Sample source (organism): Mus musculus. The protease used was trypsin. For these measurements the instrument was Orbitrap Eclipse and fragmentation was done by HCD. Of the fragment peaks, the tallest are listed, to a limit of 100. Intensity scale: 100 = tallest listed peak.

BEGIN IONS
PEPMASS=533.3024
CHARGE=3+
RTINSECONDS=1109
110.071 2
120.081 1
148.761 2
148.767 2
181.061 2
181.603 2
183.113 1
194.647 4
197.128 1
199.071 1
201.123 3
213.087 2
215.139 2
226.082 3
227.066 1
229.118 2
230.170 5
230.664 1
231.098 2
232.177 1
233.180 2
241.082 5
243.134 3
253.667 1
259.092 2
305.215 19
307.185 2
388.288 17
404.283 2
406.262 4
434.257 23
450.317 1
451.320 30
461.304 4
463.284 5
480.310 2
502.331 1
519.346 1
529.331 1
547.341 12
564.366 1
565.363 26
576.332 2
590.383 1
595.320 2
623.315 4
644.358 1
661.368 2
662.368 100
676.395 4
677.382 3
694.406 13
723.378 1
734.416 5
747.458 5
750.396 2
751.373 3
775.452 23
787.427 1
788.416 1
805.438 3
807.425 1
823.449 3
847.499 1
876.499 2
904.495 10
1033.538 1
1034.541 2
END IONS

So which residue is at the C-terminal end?
Lysine, symbol K.

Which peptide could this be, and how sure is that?
(tmtpro)-ELDLEENK(tmtpro) - 99%

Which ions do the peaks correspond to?
* 451.32 = y1 +K(tmtpro)
* 565.36 = y2 +N
* 694.41 = y3 +E
* 823.45 = y4 +E
* 434.26 = b1 +(tmtpro)-E
* 547.34 = b2 +L
* 662.37 = b3 +D
* 775.45 = b4 +L
* 904.50 = b5 +E
* 1033.54 = b6 +E
* 676.40 = y3-H2O
* 677.38 = y3-NH3
* 805.44 = y4-H2O
* 1034.54 = y6-NH3
* 529.33 = b2-H2O
* 644.36 = b3-H2O
* 406.26 = a1
* 519.35 = a2
* 747.46 = a4
* 876.50 = a5
* 201.12 = int. LD-CO
* 215.14 = int. LE-CO
* 229.12 = int. LD
* 231.10 = int. EE-CO
* 241.08 = int. EE-H2O
* 243.13 = int. LE
* 259.09 = int. EE
* 305.22 = tag ion

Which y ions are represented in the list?
y1, y2, y3 and y4.